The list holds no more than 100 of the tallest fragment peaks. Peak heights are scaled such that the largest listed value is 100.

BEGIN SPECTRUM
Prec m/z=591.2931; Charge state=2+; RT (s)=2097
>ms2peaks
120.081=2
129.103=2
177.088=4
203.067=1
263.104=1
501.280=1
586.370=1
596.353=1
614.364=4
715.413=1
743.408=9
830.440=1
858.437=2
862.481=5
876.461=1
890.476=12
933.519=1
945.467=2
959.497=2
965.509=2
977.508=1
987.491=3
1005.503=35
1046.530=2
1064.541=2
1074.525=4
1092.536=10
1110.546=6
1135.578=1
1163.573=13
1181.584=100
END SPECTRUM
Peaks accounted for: [(177.088, "y2"), (965.509, "y8"), (501.280, "b4"), (614.364, "b5"), (743.408, "b6"), (890.476, "b7"), (1005.503, "b8"), (1092.536, "b9"), (596.353, "b5-H2O"), (987.491, "b8-H2O"), (1074.525, "b9-H2O"), (586.370, "a5"), (715.413, "a6"), (862.481, "a7"), (977.508, "a8"), (1064.541, "a9"), (1181.584, "precursor"), (120.081, "immonium F")]
Call: SERKIEFDSA
Conf.: 99%
Error: -0.7 ppm
Share of listed intensity explained: 85%
Bond coverage: 7 of 9
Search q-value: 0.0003
Protein: Dolichyl-diphosphooligosaccharide--protein glycosyltransferase subunit 2 (RPN2, P04844)
Protein positions: 466-475
Species: Homo sapiens
Measured neutral mass: 1180.572 Da
Order not shown by the fragments: S1-E2, R3-K4

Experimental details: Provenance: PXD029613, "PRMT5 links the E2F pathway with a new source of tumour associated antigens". Species: Homo sapiens. Sample conditions: strain: HCT116; material: colon cancer cells. The peptides went into the measurement without being digested by a protease. MS instrument: Orbitrap Fusion Lumos.